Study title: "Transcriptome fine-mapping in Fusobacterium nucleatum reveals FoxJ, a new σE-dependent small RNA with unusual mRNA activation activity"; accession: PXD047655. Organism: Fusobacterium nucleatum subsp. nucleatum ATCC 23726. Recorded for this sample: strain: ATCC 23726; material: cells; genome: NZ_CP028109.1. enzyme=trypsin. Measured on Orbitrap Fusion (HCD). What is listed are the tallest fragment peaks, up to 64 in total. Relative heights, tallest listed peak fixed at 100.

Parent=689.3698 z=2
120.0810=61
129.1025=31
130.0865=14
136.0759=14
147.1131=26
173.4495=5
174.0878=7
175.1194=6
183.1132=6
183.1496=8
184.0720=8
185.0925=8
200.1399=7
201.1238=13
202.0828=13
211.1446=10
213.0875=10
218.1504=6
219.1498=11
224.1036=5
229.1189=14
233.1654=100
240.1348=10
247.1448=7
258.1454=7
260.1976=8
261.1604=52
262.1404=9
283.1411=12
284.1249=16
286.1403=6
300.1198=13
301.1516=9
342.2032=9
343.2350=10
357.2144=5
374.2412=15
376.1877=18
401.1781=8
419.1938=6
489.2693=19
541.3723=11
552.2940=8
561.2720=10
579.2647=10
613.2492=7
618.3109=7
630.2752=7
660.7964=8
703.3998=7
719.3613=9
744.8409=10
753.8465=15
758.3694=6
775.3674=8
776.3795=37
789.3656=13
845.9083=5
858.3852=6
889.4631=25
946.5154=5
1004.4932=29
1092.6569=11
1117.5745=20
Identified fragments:
m/z 147.11: y1 +K
m/z 260.20: y2 +I
m/z 618.31: y5 +EDN
m/z 719.36: y6 +T
m/z 776.38: y7 +G
m/z 1117.57: y10 +IDL
m/z 261.16: b2 +IF
m/z 374.24: b3 +I
m/z 489.27: b4 +D
m/z 889.46: b8
m/z 1004.49: b9 +D
m/z 129.10: y1-H2O
m/z 130.09: y1-NH3
m/z 357.21: y3-NH3
m/z 758.37: y7-H2O
m/z 233.17: a2
m/z 201.12: internal ID-CO
m/z 229.12: internal ID
m/z 286.14: internal DLG
m/z 342.20: internal IDL
m/z 376.19: internal FID
m/z 120.08: Imm-F
Interpretation: IFIDLGTEDNIK
How sure: almost certain, 99%
PTMs: none
Precursor error: +4.6 ppm
Backbone bonds with an ion: 10 of 11
Protein: Cell shape-determining protein MreC (mreC, D5RAW3)
Neutral mass: 1376.725 Da
Order taken from the database: I1-F2